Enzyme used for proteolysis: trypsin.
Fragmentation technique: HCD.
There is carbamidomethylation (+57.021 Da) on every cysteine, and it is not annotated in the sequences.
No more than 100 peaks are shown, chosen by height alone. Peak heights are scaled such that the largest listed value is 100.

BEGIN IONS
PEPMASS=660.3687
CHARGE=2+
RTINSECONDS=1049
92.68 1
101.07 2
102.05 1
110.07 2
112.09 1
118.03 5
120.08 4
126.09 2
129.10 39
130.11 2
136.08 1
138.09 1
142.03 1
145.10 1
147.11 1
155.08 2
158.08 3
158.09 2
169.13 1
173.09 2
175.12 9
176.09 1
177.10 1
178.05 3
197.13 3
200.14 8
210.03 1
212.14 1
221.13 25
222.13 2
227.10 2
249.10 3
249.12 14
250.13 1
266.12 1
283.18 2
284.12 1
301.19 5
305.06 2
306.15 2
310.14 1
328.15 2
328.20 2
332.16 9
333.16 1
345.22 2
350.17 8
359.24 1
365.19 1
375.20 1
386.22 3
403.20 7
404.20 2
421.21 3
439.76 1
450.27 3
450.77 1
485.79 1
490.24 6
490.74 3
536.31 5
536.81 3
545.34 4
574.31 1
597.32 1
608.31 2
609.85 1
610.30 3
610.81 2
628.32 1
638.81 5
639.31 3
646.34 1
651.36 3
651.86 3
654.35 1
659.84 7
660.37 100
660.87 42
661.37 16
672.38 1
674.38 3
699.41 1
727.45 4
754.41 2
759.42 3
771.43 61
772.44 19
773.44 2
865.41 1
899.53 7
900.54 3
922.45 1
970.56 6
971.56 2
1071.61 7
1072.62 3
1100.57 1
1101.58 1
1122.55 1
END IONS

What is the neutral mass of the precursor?
Multiplying (m/z − 1.00728) by 2 gives a neutral mass of 1318.723 Da.

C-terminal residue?
Residue: arginine (R).

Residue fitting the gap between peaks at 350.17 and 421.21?
Measured gap 71.04 versus residue mass 71.04: a match to alanine (A).

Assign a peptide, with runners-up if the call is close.
TFTAKPETVK[+42.0106]R
Confidence: fairly high, 90%

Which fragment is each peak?
* 102.05 = imm(E)
* 112.09 = imm(R-NH3)
* 120.08 = imm(F)
* 126.09 = imm(K(ac)-NH3)
* 145.10 = int TA-CO
* 155.08 = int TA-H2O
* 158.09 = y1-NH3+
* 173.09 = int TA
* 175.12 = y1+
* 200.14 = int AK
* 221.13 = a2+
* 222.13 = a2+ M+1
* 227.10 = int PE
* 249.12 = b2+
* 250.13 = b2+ M+1
* 283.18 = int TAK-H2O
* 301.19 = int TAK
* 310.14 = int PET-H2O
* 328.15 = int PET
* 328.20 = y2-NH3+
* 332.16 = b3-H2O+
* 333.16 = b3-H2O+ M+1
* 345.22 = y2+
* 350.17 = b3+
* 386.22 = y6++
* 403.20 = b4-H2O+
* 404.20 = b4-H2O+ M+1
* 421.21 = b4+
* 450.27 = y7++
* 450.77 = y7++ M+1
* 485.79 = y8++
* 536.31 = y9++
* 536.81 = y9++ M+1
* 545.34 = y4+
* 609.85 = y10++
* 651.36 = precursor-H2O++
* 651.86 = precursor-H2O++ M+1
* 660.37 = precursor++
* 660.87 = precursor++ M+1
* 661.37 = precursor++ M+2
* 674.38 = y5+
* 754.41 = y6-NH3+
* 771.43 = y6+
* 772.44 = y6+ M+1
* 773.44 = y6+ M+2
* 899.53 = y7+
* 900.54 = y7+ M+1
* 970.56 = y8+
* 971.56 = y8+ M+1
* 1071.61 = y9+
* 1072.62 = y9+ M+1

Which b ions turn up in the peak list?
b2, b3 and b4.

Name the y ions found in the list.
y1, y2, y4, y5, y6, y7, y8, y9 and y10.